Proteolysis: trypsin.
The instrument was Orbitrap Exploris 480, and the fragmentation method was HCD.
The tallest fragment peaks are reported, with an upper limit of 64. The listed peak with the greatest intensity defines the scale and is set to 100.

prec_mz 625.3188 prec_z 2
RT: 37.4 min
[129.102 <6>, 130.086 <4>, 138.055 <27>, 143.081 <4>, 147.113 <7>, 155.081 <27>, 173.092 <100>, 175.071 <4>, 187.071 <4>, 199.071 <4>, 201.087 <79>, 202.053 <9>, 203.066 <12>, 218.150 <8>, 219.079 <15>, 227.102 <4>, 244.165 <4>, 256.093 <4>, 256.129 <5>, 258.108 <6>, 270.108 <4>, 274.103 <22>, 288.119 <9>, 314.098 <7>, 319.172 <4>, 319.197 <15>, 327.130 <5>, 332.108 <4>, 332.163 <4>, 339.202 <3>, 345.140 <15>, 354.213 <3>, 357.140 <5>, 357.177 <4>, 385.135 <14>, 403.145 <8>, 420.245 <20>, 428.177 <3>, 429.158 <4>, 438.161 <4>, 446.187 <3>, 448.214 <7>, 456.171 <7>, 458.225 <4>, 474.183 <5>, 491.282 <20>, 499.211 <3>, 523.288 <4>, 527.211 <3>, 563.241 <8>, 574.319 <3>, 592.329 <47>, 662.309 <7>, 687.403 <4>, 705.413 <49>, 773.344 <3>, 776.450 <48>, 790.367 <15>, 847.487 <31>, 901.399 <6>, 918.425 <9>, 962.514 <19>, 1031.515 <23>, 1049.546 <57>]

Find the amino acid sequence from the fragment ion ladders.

The precursor's neutral mass is 1248.623 Da, given m/z 625.3188 and charge 2+.

Beginning at water plus a proton (19.018), read the y ions from the C-terminus:
y1 147.113: +128.095 = K
y2 218.150: +71.037 = A
y3 319.197: +101.047 = T
y4 420.245: +101.048 = T
y5 491.282: +71.037 = A
y6 592.329: +101.047 = T
y7 705.413: +113.084 = L/I
y8 776.450: +71.037 = A
y9 847.487: +71.037 = A
y10 962.514: +115.027 = D
y11 1049.546: +87.032 = S
MH+ - last y ion: 200.08 = a gap that may be A + E (this step gives no order)

b series, read from the N-terminus, starting from a proton (1.007):
b2 201.087: +200.080 = a gap that may be A + E (this step gives no order)
b3 288.119: +87.032 = S
b4 403.145: +115.026 = D
b5 474.183: +71.038 = A

Combined: <200.080>SDAALTATTAK. These steps give only the mass of each gap. L stands for leucine or isoleucine, which have the same mass.

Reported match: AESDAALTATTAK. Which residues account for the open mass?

AE accounts for the 200.080 gap (calc. 200.080).
The peptide's calculated mass is 1248.620 Da.

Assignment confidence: near certain, 99%
Fragment matches: 147.113 is y1, 218.150 is y2, 319.197 is y3, 420.245 is y4, 491.282 is y5, 592.329 is y6, 705.413 is y7, 776.450 is y8, 847.487 is y9, 962.514 is y10, 1049.546 is y11, 201.087 is b2, 288.119 is b3, 403.145 is b4, 474.183 is b5, 129.102 is y1-H2O, 130.086 is y1-NH3, 574.319 is y6-H2O, 687.403 is y7-H2O, 270.108 is b3-H2O, 385.135 is b4-H2O, 456.171 is b5-H2O, 527.211 is b6-H2O, 173.092 is a2, 446.187 is a5, 143.081 is int AA, 175.071 is int SD-CO, 187.071 is int DA, 203.066 is int SD, 256.093 is int SDA-H2O, 258.108 is int DAA, 274.103 is int SDA, 314.098 is int ESD-H2O, 332.108 is int ESD, 345.140 is int SDAA